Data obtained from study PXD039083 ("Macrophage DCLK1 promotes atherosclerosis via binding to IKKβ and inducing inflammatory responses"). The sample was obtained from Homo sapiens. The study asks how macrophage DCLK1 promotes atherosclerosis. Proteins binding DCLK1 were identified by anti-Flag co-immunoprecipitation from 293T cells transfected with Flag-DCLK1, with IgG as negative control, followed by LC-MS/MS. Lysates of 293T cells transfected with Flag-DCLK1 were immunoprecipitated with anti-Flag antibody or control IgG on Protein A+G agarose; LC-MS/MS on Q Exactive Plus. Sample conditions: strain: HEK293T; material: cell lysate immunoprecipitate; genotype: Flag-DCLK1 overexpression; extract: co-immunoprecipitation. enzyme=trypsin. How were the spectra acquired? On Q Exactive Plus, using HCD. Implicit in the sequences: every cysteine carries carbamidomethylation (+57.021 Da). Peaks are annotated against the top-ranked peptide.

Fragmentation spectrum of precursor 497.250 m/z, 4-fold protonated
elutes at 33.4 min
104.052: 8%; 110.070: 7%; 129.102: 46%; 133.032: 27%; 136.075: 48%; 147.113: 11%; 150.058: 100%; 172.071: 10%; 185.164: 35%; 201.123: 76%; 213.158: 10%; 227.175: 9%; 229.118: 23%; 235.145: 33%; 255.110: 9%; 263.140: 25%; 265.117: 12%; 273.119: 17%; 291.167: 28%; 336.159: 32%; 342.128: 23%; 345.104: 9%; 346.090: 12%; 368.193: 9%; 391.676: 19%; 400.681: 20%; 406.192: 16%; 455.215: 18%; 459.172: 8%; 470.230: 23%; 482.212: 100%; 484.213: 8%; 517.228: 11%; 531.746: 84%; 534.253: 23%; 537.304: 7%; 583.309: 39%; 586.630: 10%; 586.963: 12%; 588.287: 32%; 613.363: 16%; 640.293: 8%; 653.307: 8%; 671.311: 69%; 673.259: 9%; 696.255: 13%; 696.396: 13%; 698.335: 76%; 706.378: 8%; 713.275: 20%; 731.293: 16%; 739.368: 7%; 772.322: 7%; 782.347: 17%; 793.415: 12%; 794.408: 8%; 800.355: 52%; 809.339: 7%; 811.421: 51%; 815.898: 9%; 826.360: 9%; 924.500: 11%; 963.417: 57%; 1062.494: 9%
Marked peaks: 147.11: y1; 291.17: y3; 406.19: y4; 534.25: y5; 671.31: y6; 336.16: y6²⁺; 800.36: y7; 400.68: y7²⁺; 963.42: y8; 482.21: y8²⁺; 1062.49: y9; 531.75: y9²⁺; 588.29: y10²⁺; 586.63: y15³⁺; 229.12: b2; 583.31: b5; 698.34: b6; 811.42: b7; 924.50: b8; 129.10: y1-H2O; 517.23: y5-NH3; 653.31: y6-H2O; 782.35: y7-H2O; 391.68: y7-H2O²⁺; 793.42: b7-H2O; 201.12: a2; 185.16: LV-CO internal; 213.16: LV internal; 227.18: LL internal; 235.15: VY-CO internal; 263.14: VY internal; 342.13: PEN[+0.9840] internal; 455.22: PEN[+0.9840]L internal; 110.07: imm(H); 136.08: imm(Y); 586.96: y15³⁺+i
Possible identities:
  DIKPEN[+0.9840]LLVYEHQDGSK [near certain, 98%]
Mods: deamidation on N6; Elemental formula: C87H136N22O31; Matched intensity: 74%; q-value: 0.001; Protein: Serine/threonine-protein kinase DCLK1 (DCLK1, O15075); Residues: 511-527; Observed mass: 1984.971 Da; Residues the ladder does not order: D1-I2, K3-E5, G15-S16